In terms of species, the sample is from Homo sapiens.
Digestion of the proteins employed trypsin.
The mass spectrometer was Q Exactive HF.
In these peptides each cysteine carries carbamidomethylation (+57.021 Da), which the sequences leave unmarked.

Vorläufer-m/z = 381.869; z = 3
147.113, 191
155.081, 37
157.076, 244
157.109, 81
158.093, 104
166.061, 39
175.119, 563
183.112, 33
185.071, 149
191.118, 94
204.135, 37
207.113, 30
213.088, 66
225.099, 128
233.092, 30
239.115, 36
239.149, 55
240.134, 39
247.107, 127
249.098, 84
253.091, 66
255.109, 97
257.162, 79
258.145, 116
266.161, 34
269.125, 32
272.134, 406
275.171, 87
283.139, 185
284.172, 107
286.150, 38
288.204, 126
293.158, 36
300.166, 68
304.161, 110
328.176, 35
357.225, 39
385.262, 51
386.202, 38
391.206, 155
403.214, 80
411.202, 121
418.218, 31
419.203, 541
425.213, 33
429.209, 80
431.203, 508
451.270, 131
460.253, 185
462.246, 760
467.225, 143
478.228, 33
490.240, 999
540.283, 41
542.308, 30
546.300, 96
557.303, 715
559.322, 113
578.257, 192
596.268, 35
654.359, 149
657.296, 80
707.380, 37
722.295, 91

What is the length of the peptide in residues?
10 residues in total.

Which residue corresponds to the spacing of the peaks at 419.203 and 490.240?
The gap equals 71.037 and corresponds to alanine (A), which has a residue mass of 71.037.

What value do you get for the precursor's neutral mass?
Multiplying (m/z − 1.00728) by 3 gives a neutral mass of 1142.585 Da.

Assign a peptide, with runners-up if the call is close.
1) RDFAPPGQQK - 99%

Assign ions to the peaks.
147.11 [y1]; 155.08 [internal-PG]; 255.11 [b2-NH3]; 257.16 [y2-H2O]; 258.15 [y2-NH3]; 272.13 [b2]; 275.17 [y2]; 283.14 [internal-PGQ]; 386.20 [y3-NH3]; 391.21 [a3]; 419.20 [b3]; 460.25 [y4]; 462.25 [a4]; 490.24 [b4]; 557.30 [y5]; 654.36 [y6]

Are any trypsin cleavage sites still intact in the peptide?
1 missed, following R1.

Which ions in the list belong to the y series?
y1, y2, y4, y5 and y6.

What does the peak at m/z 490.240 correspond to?
That's b4 at m/z 490.240, in other words the first 4 residues (RDFA), charge 1+.

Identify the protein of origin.
Voltage-gated monoatomic cation channel TMEM109 (TMEM109, Q9BVC6), residues 37 to 46.